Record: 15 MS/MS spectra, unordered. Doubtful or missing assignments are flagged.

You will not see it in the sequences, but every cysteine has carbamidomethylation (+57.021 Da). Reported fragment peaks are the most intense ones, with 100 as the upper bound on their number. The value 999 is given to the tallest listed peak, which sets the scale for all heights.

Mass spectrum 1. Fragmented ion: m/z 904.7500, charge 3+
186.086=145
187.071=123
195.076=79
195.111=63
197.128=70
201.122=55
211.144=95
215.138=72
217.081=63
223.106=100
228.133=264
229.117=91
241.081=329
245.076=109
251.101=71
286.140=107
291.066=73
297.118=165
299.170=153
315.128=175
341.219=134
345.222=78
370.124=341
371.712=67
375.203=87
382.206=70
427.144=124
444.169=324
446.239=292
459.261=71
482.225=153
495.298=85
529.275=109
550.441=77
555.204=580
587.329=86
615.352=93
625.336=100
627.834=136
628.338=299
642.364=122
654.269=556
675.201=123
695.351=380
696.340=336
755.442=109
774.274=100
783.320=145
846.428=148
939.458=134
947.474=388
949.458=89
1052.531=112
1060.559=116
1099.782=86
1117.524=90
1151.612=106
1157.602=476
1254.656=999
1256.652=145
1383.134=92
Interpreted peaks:
345.222	y3 +GLR
459.261	y4 +N
587.329	y5 +Q
846.428	y7 +CV
947.474	y8 +T
1060.559	y9 +I
1157.602	y10 +P
1254.656	y11 +P
627.834	y11²⁺
241.081	b2-H2O
370.124	b3-H2O
427.144	b4-H2O
555.204	b5-H2O
654.269	b6-H2O
783.320	b7-H2O
186.086	internal GQ
187.071	internal EG
195.111	internal PP
197.128	internal IT-H2O
201.122	internal VE-CO
211.144	internal IP
215.138	internal IT
217.081	internal DE-CO
228.133	internal QV
229.117	internal VE
245.076	internal DE
286.140	internal VEG
297.118	internal EGQ-H2O
315.128	internal EGQ
444.169	internal EEGQ
Peptide: Q(+0.98)EEGQVEGQDEDIPPITCVQNGLR [0.65]; else QEEGQVEGQ(+0.98)DEDIPPITCVQNGLR [0.15]; else QEEGQ(+0.98)VEGQDEDIPPITCVQNGLR [0.05]
The doubt is over which residue is modified.

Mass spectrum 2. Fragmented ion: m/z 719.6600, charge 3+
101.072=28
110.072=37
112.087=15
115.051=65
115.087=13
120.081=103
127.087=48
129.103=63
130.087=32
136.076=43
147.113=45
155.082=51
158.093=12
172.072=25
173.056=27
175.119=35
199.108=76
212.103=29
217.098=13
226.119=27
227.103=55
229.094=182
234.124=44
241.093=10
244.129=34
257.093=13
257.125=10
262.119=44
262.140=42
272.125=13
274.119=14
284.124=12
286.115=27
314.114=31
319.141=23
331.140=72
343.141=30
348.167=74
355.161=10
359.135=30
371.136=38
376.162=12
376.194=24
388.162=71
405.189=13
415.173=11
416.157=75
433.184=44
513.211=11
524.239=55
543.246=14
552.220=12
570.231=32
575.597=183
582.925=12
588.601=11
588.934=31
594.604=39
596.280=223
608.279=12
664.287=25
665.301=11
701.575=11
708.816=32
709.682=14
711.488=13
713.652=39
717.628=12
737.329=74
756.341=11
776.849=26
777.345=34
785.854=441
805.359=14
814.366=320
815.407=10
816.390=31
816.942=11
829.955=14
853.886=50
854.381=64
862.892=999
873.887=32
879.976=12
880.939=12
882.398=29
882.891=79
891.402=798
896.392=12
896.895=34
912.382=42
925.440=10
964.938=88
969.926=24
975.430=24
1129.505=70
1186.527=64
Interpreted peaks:
175.119	y1 +R
376.194	y4 +GSG
596.280	y6 +GY
912.382	y10
608.279	y12²⁺ +FR
665.301	y13²⁺ +N
708.816	y14²⁺ +S
737.329	y15²⁺ +G
785.854	y16²⁺ +P
814.366	y17²⁺ +G
862.892	y18²⁺ +P
964.938	y20²⁺ +FG
115.051	b2 +GG
229.094	b3 +N
376.162	b4 +F
433.184	b5 +G
158.093	y1-NH3
776.849	y16-H2O²⁺
777.345	y16-NH3²⁺
805.359	y17-H2O²⁺
853.886	y18-H2O²⁺
854.381	y18-NH3²⁺
882.398	y19-H2O²⁺
882.891	y19-NH3²⁺
359.135	b4-NH3
415.173	b5-H2O
416.157	b5-NH3
513.211	b6-NH3
570.231	b7-NH3
348.167	a4
405.189	a5
713.652	precursor-H2O³⁺
127.087	internal GP-CO
155.082	internal GP
172.072	internal GN
173.056	internal DG
212.103	internal GPG
234.124	internal NF-CO
262.119	internal NF
319.141	internal GNF
112.087	imm R-NH3
120.081	imm F
136.076	imm Y
Peptide: GGNFGPGPGSNFRGGSDGYGSGR [0.99]

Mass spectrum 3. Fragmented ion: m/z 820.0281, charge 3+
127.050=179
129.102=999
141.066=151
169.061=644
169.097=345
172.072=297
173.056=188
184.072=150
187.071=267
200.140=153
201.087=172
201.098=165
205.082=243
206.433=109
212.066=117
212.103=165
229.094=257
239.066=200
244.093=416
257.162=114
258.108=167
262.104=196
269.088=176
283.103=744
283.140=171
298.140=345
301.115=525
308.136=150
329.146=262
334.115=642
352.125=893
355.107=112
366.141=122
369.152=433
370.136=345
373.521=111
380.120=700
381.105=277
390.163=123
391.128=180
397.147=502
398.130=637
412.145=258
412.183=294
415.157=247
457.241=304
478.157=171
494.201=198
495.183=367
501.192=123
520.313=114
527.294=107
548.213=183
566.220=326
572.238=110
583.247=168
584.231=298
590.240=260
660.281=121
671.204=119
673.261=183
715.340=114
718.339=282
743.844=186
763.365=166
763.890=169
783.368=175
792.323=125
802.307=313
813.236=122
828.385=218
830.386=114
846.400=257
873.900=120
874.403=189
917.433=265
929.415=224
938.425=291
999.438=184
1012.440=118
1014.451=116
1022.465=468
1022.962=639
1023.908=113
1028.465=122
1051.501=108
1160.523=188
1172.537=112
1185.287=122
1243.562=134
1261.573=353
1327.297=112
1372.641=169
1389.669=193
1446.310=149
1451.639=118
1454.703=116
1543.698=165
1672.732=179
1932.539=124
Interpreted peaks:
205.082	y2 +DA
262.104	y3 +G
390.163	y5 +GA
590.240	y7 +AE
718.339	y8 +K
846.400	y9 +Q
917.433	y10 +A
1160.523	y12 +DQ
1261.573	y13 +T
1389.669	y14 +K
873.900	y18²⁺
938.425	y19²⁺ +E
1022.465	y21²⁺ +PA
187.071	b2 +EG
301.115	b3 +N
415.157	b4 +N
583.247	b6 +PA
244.093	y3-H2O
501.192	y6-H2O
572.238	y7-H2O
828.385	y9-H2O
1028.465	y11-NH3
1243.562	y13-H2O
1372.641	y14-NH3
929.415	y19-H2O²⁺
169.061	b2-H2O
283.103	b3-H2O
397.147	b4-H2O
398.130	b4-NH3
494.201	b5-H2O
495.183	b5-NH3
566.220	b6-NH3
258.108	internal AEG
283.140	internal NPA
298.140	internal PAE
329.146	internal AEGA
412.183	internal NPAE
457.241	internal QKAE
584.231	internal PAENGD
874.403	y18²⁺ 13C
1022.962	y21²⁺ 13C
Peptide: EGNNPAENGDAKTDQAQKAEGAGDA [0.99]

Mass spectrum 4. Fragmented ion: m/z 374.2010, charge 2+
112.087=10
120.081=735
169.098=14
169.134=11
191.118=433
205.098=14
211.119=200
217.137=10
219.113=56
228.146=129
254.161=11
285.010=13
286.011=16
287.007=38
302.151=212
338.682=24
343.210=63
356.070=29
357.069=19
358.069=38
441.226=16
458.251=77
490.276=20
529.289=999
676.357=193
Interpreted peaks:
205.098	y1 +W
302.151	y2 +P
458.251	y3 +R
529.289	y4 +A
676.357	y5 +F
338.682	y5²⁺
219.113	b2 +AF
441.226	y3-NH3
191.118	a2
228.146	internal AR
254.161	internal RP
112.087	imm R-NH3
120.081	imm F
Peptide: AFARPW [0.99]

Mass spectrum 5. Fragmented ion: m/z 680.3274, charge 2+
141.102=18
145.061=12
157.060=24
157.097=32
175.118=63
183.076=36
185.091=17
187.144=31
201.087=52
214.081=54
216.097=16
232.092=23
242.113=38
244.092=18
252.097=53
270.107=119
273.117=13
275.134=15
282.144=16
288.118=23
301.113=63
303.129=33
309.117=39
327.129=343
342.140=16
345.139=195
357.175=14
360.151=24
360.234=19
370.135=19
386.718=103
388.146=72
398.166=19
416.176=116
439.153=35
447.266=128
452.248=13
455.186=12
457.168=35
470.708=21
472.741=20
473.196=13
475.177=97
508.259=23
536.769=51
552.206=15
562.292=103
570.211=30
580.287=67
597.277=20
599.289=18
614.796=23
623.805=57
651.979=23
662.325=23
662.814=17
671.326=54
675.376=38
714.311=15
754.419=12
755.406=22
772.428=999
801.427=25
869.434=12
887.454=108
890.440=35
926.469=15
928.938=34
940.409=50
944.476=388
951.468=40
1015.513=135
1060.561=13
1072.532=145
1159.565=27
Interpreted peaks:
360.234	y3 +KRG
447.266	y4 +S
562.292	y5 +D
675.376	y6 +L
772.428	y7 +P
386.718	y7²⁺
887.454	y8 +D
944.476	y9 +G
472.741	y9²⁺
1015.513	y10 +A
508.259	y10²⁺
1072.532	y11 +G
536.769	y11²⁺
1159.565	y12 +S
580.287	y12²⁺
623.805	y13²⁺ +S
201.087	b2 +(+42.01)-AS
288.118	b3 +S
345.139	b4 +G
416.176	b5 +A
473.196	b6 +G
754.419	y7-H2O
755.406	y7-NH3
926.469	y9-H2O
614.796	y13-H2O²⁺
183.076	b2-H2O
270.107	b3-H2O
327.129	b4-H2O
398.166	b5-H2O
455.186	b6-H2O
570.211	b7-H2O
671.326	precursor-H2O²⁺
145.061	internal SG
214.081	internal SSG-H2O
216.097	internal SGA
232.092	internal SSG
244.092	internal AGD
273.117	internal SGAG
301.113	internal GAGD
303.129	internal SSGA
Peptide: (+42.01)-ASSGAGDPLDSKRG [0.99]

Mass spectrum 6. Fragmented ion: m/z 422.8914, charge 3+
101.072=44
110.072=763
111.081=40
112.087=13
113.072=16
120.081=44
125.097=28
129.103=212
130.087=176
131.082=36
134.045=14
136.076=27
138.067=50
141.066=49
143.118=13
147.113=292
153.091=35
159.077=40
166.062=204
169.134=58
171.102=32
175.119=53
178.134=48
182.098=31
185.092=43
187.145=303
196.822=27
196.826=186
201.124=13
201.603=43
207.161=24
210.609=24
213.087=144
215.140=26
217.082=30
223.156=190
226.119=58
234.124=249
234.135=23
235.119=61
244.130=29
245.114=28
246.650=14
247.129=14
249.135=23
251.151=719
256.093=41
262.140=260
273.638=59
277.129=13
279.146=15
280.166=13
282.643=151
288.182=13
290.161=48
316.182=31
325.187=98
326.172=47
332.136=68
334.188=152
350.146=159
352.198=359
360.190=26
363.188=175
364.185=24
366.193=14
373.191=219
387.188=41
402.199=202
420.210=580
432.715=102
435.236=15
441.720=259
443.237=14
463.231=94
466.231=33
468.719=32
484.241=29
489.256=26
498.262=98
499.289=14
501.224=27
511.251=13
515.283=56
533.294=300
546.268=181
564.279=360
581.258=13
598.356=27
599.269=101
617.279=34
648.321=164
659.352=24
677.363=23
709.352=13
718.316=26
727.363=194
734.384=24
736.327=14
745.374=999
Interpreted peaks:
147.113	y1 +K
262.140	y2 +D
363.188	y3 +T
182.098	y3²⁺
420.210	y4 +G
210.609	y4²⁺
533.294	y5 +L
648.321	y6 +D
745.374	y7 +P
373.191	y7²⁺
441.720	y8²⁺ +H
498.262	y9²⁺ +L
366.193	y10³⁺ +T
734.384	b6
129.103	y1-H2O
130.087	y1-NH3
244.130	y2-H2O
245.114	y2-NH3
402.199	y4-H2O
201.603	y4-H2O²⁺
515.283	y5-H2O
727.363	y7-H2O
364.185	y7-H2O²⁺
432.715	y8-H2O²⁺
489.256	y9-H2O²⁺
143.118	a1
131.082	internal GT-CO
141.066	internal GT-H2O
159.077	internal GT
185.092	internal PD-CO
187.145	internal TL-CO
213.087	internal PD
215.140	internal TL
217.082	internal TD
223.156	internal LH-CO
235.119	internal HP
251.151	internal LH
326.172	internal PDL
334.188	internal TLH-H2O
350.146	internal HPD
352.198	internal TLH
387.188	internal DLGT
463.231	internal LHPD
484.241	internal PDLGT
599.269	internal PDLGTD
110.072	imm H
Peptide: (+42.01)-KTLHPDLGTDK [0.65]; else K(+42.01)TLHPDLGTDK [0.25]
The doubt is over which residue is modified.

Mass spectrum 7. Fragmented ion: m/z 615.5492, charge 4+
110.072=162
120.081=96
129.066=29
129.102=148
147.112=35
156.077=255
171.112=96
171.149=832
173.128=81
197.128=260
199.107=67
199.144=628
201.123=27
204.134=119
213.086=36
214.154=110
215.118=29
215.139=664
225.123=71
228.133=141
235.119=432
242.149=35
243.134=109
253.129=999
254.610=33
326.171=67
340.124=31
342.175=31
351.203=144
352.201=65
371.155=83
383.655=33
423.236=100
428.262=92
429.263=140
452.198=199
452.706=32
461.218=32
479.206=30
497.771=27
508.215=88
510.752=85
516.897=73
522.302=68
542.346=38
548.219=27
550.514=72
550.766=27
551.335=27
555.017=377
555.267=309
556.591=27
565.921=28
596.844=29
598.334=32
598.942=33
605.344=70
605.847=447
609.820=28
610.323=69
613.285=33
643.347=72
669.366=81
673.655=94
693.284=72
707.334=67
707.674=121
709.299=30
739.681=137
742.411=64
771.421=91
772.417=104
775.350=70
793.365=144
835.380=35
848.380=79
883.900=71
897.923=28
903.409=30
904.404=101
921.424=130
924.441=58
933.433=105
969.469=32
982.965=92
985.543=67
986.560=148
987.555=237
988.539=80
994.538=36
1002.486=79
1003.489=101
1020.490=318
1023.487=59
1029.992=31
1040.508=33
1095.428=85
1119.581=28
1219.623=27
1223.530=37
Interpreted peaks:
156.077	y1 +H
253.129	y2 +P
352.201	y3 +V
423.236	y4 +A
522.302	y5 +V
669.366	y6 +F
994.538	y9 +PDL
497.771	y9²⁺
673.655	y18³⁺
707.334	y19³⁺ +T
739.681	y20³⁺ +P
555.017	y20⁴⁺
243.134	b2 +EL
613.285	b6
235.119	y2-H2O
225.123	b2-H2O
215.139	a2
326.171	internal PDL
371.155	internal PTGN(+0.98)
508.215	internal PTGN(+0.98)H
643.347	internal PDLFVA
110.072	imm H
120.081	imm F
555.267	y20⁴⁺ 13C
707.674	y19³⁺ 13C
Peptide: ELPTGN(+0.98)HEEAEEKPDLFVAVPH [0.98]

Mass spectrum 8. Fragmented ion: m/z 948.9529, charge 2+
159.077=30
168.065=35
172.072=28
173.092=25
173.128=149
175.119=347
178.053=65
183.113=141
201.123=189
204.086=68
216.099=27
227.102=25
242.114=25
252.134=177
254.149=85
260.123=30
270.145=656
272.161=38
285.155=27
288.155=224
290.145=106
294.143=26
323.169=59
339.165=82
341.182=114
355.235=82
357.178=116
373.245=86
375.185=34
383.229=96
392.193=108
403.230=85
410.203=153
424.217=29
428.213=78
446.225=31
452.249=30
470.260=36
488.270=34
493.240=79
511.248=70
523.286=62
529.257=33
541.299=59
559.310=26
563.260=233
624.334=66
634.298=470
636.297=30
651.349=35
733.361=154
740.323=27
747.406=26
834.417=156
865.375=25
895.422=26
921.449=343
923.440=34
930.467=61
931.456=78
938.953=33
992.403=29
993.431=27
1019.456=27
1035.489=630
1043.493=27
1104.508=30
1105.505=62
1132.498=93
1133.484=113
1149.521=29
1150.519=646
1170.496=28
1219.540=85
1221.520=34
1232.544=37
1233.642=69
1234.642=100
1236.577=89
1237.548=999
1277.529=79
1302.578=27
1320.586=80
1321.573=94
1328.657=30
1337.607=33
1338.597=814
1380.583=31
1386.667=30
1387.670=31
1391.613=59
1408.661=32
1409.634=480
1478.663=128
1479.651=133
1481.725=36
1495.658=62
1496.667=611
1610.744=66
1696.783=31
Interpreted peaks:
175.119	y1 +R
290.145	y2 +D
403.230	y3 +I
563.260	y4 +C
634.298	y5 +A
733.361	y6 +V
834.417	y7 +T
921.449	y8 +S
1035.489	y9 +N
1150.519	y10 +N(+0.98)
1237.548	y11 +S
1338.597	y12 +T
1409.634	y13 +A
1496.667	y14 +S
1696.783	y16 +SL
201.123	b2 +LS
288.155	b3 +S
488.270	b5 +LS
559.310	b6 +A
1132.498	y10-H2O
1133.484	y10-NH3
1219.540	y11-H2O
1320.586	y12-H2O
1321.573	y12-NH3
1391.613	y13-H2O
1478.663	y14-H2O
1479.651	y14-NH3
740.323	y14-NH3²⁺
183.113	b2-H2O
270.145	b3-H2O
383.229	b4-H2O
470.260	b5-H2O
541.299	b6-H2O
173.128	a2
159.077	internal SA
173.092	internal AT
242.114	internal SAT-H2O
254.149	internal LSA-H2O
260.123	internal SAT
272.161	internal LSA
375.185	internal SSLS
Peptide: LSSLSATSN(+0.98)NSTVACIDR [0.98]

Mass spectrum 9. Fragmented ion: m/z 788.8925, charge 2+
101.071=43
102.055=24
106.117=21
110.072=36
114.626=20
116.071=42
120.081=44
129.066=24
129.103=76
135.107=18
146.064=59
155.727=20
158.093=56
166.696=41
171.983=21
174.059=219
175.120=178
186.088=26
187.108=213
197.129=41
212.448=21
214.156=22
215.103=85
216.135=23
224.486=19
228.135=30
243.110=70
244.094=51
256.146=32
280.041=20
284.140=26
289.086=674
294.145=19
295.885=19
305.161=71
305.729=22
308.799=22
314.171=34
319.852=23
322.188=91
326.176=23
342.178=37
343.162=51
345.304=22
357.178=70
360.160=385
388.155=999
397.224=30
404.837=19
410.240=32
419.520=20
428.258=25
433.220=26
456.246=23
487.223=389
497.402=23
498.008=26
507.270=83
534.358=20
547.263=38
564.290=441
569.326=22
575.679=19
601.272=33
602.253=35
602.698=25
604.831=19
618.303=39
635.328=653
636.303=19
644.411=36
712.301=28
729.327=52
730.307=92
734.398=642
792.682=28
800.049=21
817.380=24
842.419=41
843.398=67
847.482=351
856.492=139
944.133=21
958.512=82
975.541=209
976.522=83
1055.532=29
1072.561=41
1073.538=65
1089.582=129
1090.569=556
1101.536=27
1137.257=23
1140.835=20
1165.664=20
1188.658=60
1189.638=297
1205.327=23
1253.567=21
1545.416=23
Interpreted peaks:
175.120	y1 +R
322.188	y2 +F
507.270	y4 +GQ
564.290	y5 +G
635.328	y6 +A
734.398	y7 +V
847.482	y8 +L
975.541	y9 +Q
1089.582	y10 +N
1188.658	y11 +V
843.398	b7
158.093	y1-NH3
305.161	y2-NH3
433.220	y3-NH3
547.263	y5-NH3
618.303	y6-NH3
958.512	y9-NH3
1072.561	y10-NH3
186.088	internal AGG
228.135	internal VAG
243.110	internal GGQ
314.171	internal DVV
342.178	internal VNQ
101.071	imm Q
120.081	imm F
Peptide: (+43.01)-MDVVNQLVAGGQFR [0.90]

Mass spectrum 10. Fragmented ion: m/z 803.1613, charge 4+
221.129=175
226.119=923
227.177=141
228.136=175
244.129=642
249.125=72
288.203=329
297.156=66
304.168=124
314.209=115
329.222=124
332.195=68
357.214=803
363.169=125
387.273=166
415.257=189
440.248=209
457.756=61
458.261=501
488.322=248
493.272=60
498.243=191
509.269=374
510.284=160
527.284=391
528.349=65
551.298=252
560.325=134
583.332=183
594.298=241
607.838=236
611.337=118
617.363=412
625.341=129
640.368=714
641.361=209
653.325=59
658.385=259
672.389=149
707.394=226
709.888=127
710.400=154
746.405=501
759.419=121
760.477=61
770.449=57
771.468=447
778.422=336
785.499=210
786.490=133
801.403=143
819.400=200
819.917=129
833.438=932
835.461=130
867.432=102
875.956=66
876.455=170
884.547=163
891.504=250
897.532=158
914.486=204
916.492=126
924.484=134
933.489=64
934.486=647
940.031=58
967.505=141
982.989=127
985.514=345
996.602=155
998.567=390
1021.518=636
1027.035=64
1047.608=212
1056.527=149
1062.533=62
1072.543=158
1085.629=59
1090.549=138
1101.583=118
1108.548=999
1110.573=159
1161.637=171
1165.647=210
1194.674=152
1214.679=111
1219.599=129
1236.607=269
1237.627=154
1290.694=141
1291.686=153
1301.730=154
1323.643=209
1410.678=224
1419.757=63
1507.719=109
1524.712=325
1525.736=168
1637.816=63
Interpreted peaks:
288.203	y2 +LR
387.273	y3 +V
488.322	y4 +T
617.363	y5 +E
746.405	y6 +E
833.438	y7 +S
934.486	y8 +T
1021.518	y9 +S
1108.548	y10 +S
1236.607	y11 +Q
1323.643	y12 +S
1410.678	y13 +S
1524.712	y14 +N
1637.816	y15 +L
819.400	y15²⁺
875.956	y16²⁺ +L
1090.549	y10-H2O
1219.599	y11-NH3
653.325	y12-H2O²⁺
867.432	y16-NH3²⁺
967.505	y18-NH3²⁺
778.422	b14-NH3²⁺
314.209	internal SIL
415.257	internal SILT
Peptide: QNAN(+0.98)YPRSILTSLLLNSSQSSTSEETVLR [0.45]; else QN(+0.98)ANYPRSILTSLLLNSSQSSTSEETVLR [0.40]; else QNANYPRSILTSLLLN(+0.98)SSQSSTSEETVLR [0.05]
The doubt is over which residue is modified.

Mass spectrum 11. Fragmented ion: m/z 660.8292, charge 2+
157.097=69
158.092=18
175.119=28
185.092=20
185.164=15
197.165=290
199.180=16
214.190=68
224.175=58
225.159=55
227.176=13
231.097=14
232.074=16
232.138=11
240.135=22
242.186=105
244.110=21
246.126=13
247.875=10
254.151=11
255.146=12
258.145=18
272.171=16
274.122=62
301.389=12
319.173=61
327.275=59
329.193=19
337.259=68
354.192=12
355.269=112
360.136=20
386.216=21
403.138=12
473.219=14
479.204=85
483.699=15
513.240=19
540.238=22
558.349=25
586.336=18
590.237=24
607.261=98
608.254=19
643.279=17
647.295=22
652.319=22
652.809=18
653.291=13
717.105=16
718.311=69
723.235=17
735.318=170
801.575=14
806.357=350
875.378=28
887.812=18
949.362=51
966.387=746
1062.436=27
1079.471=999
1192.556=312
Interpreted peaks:
175.119	y1 +R
232.138	y2 +G
319.173	y3 +S
479.204	y4 +C
607.261	y5 +Q
735.318	y6 +Q
806.357	y7 +A
966.387	y8 +C
483.699	y8²⁺
1079.471	y9 +I
540.238	y9²⁺
1192.556	y10 +I
242.186	b2 +KI
355.269	b3 +I
586.336	b5 +CA
158.092	y1-NH3
590.237	y5-NH3
949.362	y8-NH3
1062.436	y9-NH3
224.175	b2-H2O
225.159	b2-NH3
337.259	b3-H2O
214.190	a2
327.275	a3
652.319	precursor-NH3²⁺
199.180	internal II-CO
227.176	internal II
232.074	internal CA
246.126	internal IC-CO
274.122	internal IC
360.136	internal CAQ
473.219	internal ICAQ
Peptide: KIICAQQCSGR [0.99]

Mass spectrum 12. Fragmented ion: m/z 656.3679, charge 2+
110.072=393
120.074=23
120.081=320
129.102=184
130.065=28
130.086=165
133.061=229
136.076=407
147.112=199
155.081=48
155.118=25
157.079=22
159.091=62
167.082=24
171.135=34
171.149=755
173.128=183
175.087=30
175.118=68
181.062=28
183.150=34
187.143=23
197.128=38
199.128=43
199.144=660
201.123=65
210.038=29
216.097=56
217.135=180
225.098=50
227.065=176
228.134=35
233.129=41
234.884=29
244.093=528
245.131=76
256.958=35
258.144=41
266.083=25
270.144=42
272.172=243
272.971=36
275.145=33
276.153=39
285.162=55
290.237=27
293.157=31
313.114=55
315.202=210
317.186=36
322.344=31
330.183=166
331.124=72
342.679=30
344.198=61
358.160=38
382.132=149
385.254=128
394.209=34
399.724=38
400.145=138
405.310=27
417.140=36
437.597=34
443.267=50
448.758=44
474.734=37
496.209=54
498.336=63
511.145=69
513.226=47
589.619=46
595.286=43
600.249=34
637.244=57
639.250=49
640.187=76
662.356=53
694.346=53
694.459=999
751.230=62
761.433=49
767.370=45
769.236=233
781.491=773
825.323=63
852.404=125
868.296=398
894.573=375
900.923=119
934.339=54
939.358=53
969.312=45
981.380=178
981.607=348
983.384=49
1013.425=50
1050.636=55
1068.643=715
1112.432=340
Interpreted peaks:
175.118	y1 +R
272.172	y2 +P
385.254	y3 +L
498.336	y4 +L
694.459	y6 +PV
781.491	y7 +S
894.573	y8 +L
981.607	y9 +S
1068.643	y10 +S
244.093	b2 +N(+0.98)Q
331.124	b3 +S
1050.636	y10-H2O
227.065	b2-NH3
313.114	b3-H2O
400.145	b4-H2O
513.226	b5-H2O
216.097	a2
Peptide: N(+0.98)QSSLSPVLLPR [0.55]; else NQ(+0.98)SSLSPVLLPR [0.40]
The doubt is over which residue is modified.

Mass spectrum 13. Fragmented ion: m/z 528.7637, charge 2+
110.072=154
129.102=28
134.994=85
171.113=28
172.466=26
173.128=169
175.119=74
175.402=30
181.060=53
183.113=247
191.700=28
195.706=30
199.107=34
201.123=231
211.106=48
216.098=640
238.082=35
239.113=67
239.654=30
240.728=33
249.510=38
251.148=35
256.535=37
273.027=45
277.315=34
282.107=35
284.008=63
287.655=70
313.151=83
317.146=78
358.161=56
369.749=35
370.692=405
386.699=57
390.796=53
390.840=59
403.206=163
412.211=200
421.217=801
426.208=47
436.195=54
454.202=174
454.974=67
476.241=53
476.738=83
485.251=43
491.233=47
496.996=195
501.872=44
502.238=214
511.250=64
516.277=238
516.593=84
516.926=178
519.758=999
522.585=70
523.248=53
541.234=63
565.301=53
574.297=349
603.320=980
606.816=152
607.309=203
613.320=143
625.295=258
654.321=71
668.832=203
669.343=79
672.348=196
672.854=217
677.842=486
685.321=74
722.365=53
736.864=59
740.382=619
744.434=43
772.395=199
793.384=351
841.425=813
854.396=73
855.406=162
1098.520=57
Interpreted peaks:
175.119	y1 +R
403.206	y3 +NN
603.320	y5 +SL
740.382	y6 +H
370.692	y6²⁺
841.425	y7 +T
421.217	y7²⁺
485.251	y8²⁺ +Q
216.098	b2 +SQ
317.146	b3 +T
454.202	b4 +H
541.234	b5 +S
654.321	b6 +L
722.365	y6-H2O
412.211	y7-H2O²⁺
476.241	y8-H2O²⁺
476.738	y8-NH3²⁺
436.195	b4-H2O
426.208	a4
519.758	precursor-H2O²⁺
173.128	internal SL-CO
183.113	internal SL-H2O
201.123	internal SL
239.113	internal TH
110.072	imm H
Peptide: SQTHSLNNR [0.99]

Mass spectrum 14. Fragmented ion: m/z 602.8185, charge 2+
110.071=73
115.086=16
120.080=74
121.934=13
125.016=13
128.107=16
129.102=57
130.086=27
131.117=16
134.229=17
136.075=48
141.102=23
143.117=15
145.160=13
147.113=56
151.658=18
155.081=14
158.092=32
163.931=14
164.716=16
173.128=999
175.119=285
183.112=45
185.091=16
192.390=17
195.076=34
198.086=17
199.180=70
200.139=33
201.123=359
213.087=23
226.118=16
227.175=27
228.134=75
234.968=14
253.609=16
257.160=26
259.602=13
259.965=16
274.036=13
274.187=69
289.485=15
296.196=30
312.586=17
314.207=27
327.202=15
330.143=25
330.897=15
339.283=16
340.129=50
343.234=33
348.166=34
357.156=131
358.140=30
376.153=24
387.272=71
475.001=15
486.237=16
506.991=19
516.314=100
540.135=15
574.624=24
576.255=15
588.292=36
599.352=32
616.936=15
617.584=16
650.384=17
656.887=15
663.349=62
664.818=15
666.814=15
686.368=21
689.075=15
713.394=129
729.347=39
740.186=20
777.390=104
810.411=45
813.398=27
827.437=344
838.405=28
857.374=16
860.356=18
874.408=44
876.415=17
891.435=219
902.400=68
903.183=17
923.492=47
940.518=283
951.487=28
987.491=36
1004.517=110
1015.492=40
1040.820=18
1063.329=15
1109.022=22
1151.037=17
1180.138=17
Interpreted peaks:
175.119	y1 +R
274.187	y2 +V
387.272	y3 +L
516.314	y4 +E
663.349	y5 +M(+15.99)
777.390	y6 +N
891.435	y7 +N
1004.517	y8 +L
201.123	b2 +SL
314.207	b3 +L
158.092	y1-NH3
257.160	y2-NH3
599.352	y5-CH4SO
713.394	y6-CH4SO
827.437	y7-CH4SO
874.408	y7-NH3
940.518	y8-CH4SO
987.491	y8-NH3
183.112	b2-H2O
296.196	b3-H2O
173.128	a2
199.180	internal LL-CO
200.139	internal LN-CO
227.175	internal LL
228.134	internal LN
Peptide: SLLNNM(+15.99)ELVR [0.99]

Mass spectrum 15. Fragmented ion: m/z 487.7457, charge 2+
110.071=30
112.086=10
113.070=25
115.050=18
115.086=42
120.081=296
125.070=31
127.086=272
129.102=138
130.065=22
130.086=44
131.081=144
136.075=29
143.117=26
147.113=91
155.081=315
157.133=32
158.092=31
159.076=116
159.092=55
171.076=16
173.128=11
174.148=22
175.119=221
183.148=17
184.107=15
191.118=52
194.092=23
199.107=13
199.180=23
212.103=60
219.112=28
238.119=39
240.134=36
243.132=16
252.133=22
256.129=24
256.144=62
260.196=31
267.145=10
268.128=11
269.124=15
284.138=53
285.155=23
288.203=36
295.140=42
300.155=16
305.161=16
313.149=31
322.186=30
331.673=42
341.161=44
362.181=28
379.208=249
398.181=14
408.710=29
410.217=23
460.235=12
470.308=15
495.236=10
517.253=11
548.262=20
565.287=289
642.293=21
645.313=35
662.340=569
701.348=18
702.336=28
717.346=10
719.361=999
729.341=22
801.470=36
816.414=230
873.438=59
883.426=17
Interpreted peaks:
175.119	y1 +R
322.186	y2 +F
379.208	y3 +G
565.287	y4 +W
662.340	y5 +P
331.673	y5²⁺
719.361	y6 +G
816.414	y7 +P
408.710	y7²⁺
873.438	y8 +G
159.076	b2 +TG
256.129	b3 +P
313.149	b4 +G
158.092	y1-NH3
305.161	y2-NH3
362.181	y3-NH3
548.262	y4-NH3
645.313	y5-NH3
702.336	y6-NH3
238.119	b3-H2O
295.140	b4-H2O
131.081	a2
285.155	a4
127.086	internal GP-CO
155.081	internal GP
212.103	internal GPG
252.133	internal PGP
256.144	internal PW-CO
284.138	internal PW
341.161	internal GPW
398.181	internal GPWG
495.236	internal PGPWG
112.086	imm R-NH3
120.081	imm F
159.092	imm W
Peptide: TGPGPWGFR [0.99]

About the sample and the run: organism=Homo sapiens. The fragments were produced by HCD.